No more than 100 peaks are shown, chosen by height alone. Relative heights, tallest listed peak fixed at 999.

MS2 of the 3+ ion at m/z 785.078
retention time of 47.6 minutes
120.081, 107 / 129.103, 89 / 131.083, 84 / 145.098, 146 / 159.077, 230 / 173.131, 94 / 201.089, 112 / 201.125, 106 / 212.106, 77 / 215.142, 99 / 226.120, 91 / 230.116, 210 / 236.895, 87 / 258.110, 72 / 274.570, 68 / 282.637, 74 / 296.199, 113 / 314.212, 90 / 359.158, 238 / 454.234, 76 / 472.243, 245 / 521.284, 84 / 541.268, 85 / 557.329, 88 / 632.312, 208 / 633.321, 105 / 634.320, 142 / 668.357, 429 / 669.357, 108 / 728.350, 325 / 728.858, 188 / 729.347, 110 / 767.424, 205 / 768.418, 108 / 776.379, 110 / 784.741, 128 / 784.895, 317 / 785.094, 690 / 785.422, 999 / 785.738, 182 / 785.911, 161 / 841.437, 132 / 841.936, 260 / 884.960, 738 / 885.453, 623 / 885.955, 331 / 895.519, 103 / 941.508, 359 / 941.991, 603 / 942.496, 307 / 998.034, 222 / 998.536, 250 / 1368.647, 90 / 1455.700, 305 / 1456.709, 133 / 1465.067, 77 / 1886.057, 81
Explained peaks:
mz,ion
120.081,Imm-F
131.083,a(2)
159.077,b(2)
173.131,int(LS-CO)
201.089,int(AE)
201.125,int(LS)
212.106,b(3)-H2O
230.116,b(3)
258.110,int(GAE)
296.199,int(LLS-H2O)
314.212,int(LLS)
359.158,b(4)
454.234,b(5)-H2O
472.243,b(5)
521.284,y(5)
668.357,y(6)
669.357,y(6) isotope
728.350,y(13)++
728.858,y(13)++ isotope
767.424,y(7)
776.379,y(14)-NH3++
841.437,y(15)++
841.936,y(15)++ isotope
884.960,y(16)++
895.519,y(8)
941.508,y(17)++
998.034,y(18)++
998.536,y(18)++ isotope
1368.647,y(12)
1455.700,y(13)
1456.709,y(13) isotope
Proposed sequence: TGAELLSLISDDENKVFGAAFR
Chance of being right: 99%
PTMs: none; Molecular formula: C104H165N27O35; Calculated monoisotopic mass: 2352.1961 Da; Intensity explained: 50%; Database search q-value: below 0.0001; Protein match: Peptidase M16 (C3Y92_01585, A0A4P6HFW0); Position in protein: 30-51; Measured neutral mass: 2352.212 Da

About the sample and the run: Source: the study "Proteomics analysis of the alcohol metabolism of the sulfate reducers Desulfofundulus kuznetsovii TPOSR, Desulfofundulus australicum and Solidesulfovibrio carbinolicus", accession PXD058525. Conditions of this sample: material: cells; genotype: wild type; treatment: electron donor: ethanol; dose: 20 mM; medium: sulfate basal medium with cobalt and vitamin B12; time: mid-exponential phase. The protease used was trypsin. How were the spectra acquired? On Orbitrap Exploris 480, using HCD.